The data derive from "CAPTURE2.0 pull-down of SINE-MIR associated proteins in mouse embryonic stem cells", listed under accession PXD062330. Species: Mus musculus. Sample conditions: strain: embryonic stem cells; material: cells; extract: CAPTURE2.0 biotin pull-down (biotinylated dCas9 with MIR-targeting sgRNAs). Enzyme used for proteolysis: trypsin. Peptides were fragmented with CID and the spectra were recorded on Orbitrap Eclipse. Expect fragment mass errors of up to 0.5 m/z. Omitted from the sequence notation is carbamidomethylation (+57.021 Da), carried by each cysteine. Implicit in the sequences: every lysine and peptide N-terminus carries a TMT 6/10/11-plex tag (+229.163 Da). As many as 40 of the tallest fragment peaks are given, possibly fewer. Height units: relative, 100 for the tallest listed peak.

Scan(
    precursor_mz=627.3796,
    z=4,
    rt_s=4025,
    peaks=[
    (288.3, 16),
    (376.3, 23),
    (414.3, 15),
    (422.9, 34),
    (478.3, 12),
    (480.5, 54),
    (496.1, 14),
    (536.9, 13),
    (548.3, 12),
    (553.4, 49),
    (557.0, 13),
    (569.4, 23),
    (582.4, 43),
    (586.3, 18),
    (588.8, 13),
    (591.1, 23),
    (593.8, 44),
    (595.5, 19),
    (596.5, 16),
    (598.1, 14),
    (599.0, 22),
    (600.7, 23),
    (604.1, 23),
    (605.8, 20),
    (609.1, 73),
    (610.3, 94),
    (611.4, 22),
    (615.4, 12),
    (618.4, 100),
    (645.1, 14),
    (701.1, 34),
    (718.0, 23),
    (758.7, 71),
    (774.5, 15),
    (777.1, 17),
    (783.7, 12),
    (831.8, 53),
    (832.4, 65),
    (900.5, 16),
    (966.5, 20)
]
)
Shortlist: {"ALPVPHFDTINLPEKK": "99%"}
Mods: only the fixed ones
Molecular formula: C109[13C]12H195N24[15N]3O29
Calculated mass: 2505.4928 Da
Precursor error: -1.4 ppm
Intensity explained: 45%
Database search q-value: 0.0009
Protein: Targeting protein for Xklp2 (Tpx2, A2APB8)
Position in protein: 567-582
Taxon: Mus musculus
Neutral mass: 2505.489 Da
Order taken from the database: A1-L2, P3-V4, T9-I10, P13-K15
What each peak is: 376.3 [y1] | 414.3 [b2] | 422.9 [b6^2] | 480.5 [y4^2] | 536.9 [y5^2] | 593.8 [y6^2] | 595.5 [b9-H2O^2] | 610.3 [b4] | 611.4 [b4+i] | 701.1 [y8^2] | 718.0 [b11^2] | 758.7 [y9^2] | 774.5 [b12^2] | 832.4 [y10^2] | 900.5 [y11^2]